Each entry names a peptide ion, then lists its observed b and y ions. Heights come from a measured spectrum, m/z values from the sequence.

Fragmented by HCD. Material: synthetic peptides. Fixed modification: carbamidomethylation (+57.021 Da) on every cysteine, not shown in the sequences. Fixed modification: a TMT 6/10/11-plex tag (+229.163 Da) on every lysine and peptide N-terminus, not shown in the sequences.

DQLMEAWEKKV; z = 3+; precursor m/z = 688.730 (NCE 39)
1478.844   0.030 y8
1347.804   0.050 y7
1232.582   0.120 b8
1218.761   0.060 y6
1147.724   0.070 y5
1103.539   0.080 b7
961.645   0.100 y4
917.460   0.290 b6
860.497   0.110 y10^2
846.423   0.410 b5
832.602   0.110 y3
796.468   0.110 y9^2
795.424   0.080 b9^2
739.926   0.130 y8^2
717.380   0.330 b4
609.884   0.270 y6^2
586.340   0.550 b3
574.366   0.150 y5^2
481.326   0.090 y4^2
475.344   0.300 y2
473.256   0.690 b2
416.805   0.310 y3^2
345.197   1.000 b1

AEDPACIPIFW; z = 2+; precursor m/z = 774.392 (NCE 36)
1196.618   0.060 b9
1083.534   0.070 b8
986.481   0.520 b7
873.397   1.000 b6
713.367   0.410 b5
642.330   0.040 b4
562.302   0.090 y4
545.277   0.960 b3
430.250   0.080 b2
352.166   0.450 y2
301.207   0.040 b1
205.097   0.300 y1

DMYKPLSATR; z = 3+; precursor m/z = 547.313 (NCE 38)
733.410   0.047 b9^2
682.886   0.044 b8^2
648.371   0.091 y9^2
647.367   0.067 b7^2
644.373   0.077 y6
639.301   0.014 b3
603.852   0.030 b6^2
582.851   0.022 y8^2
547.309   1.000 b5^2
501.319   0.014 y7^2
498.783   0.137 b4^2
476.238   0.019 b2
434.236   0.016 y4
347.204   0.005 y3
345.197   0.059 b1
276.167   0.005 y2
175.119   0.113 y1

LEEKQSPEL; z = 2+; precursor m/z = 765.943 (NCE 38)
1188.631   0.140 y8
1173.688   0.080 b6
1086.656   0.080 b5
1059.588   0.110 y7
958.597   0.050 b4
930.546   0.170 y6
700.395   0.700 b8^2
635.874   0.060 b7^2
601.339   0.270 b3
587.348   1.000 b6^2
543.832   0.620 b5^2
479.802   0.240 b4^2
472.297   0.330 b2
445.229   0.070 y4
358.197   0.350 y3
343.254   0.380 b1
261.145   0.030 y2

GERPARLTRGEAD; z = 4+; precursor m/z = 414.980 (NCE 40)
761.379   0.196 y7
555.833   0.174 b8^2
543.289   0.652 y10^2
494.762   0.087 y9^2
484.946   0.109 b11^3
457.576   0.065 y12^3
441.932   0.087 b10^3
422.925   0.087 b9^3
416.234   0.804 b2
370.716   0.174 b5^2
337.208   0.065 b7^3
299.514   0.283 b6^3
287.192   0.391 b1
286.671   0.761 b3^2
205.082   0.239 y2
134.045   1.000 y1

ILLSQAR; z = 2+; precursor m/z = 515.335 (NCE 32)
855.550   0.410 b6
784.513   0.550 b5
687.415   1.000 y6
656.454   0.420 b4
574.331   0.300 y5
569.422   0.620 b3
461.247   0.150 y4
456.338   0.470 b2
374.215   0.030 y3
343.254   0.630 b1
246.156   0.060 y2
175.119   0.780 y1